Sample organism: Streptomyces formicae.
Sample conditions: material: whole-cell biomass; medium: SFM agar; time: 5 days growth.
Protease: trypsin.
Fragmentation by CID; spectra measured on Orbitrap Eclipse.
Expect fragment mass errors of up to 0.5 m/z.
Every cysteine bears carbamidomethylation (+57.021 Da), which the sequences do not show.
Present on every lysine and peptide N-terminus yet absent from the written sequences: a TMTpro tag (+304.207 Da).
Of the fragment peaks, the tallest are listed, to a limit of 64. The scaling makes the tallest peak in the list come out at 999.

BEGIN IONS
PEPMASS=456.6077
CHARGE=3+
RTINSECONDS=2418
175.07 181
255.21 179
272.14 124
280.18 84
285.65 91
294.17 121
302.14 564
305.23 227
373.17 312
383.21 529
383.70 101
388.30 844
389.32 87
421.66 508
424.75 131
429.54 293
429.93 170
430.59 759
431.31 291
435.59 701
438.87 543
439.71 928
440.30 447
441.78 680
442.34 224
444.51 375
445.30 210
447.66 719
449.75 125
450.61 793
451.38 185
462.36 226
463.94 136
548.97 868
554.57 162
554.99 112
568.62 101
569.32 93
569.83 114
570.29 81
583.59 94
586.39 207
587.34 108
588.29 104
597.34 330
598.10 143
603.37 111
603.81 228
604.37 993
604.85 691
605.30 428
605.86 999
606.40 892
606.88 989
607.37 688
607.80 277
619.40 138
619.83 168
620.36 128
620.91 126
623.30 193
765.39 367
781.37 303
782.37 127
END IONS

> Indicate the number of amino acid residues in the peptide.
It contains 10 residues.

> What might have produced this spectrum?
AARPPEAVPR
How sure: probable, 95%

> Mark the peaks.
548.97 -> b8++, 450.61 -> p-H2O+++, 383.21 -> y7++, 765.39 -> y7, 597.34 -> b9++, 442.34 -> y4, 586.39 -> b3-NH3, 175.07 -> y1, 463.94 -> b6++, 272.14 -> y2, 603.37 -> b3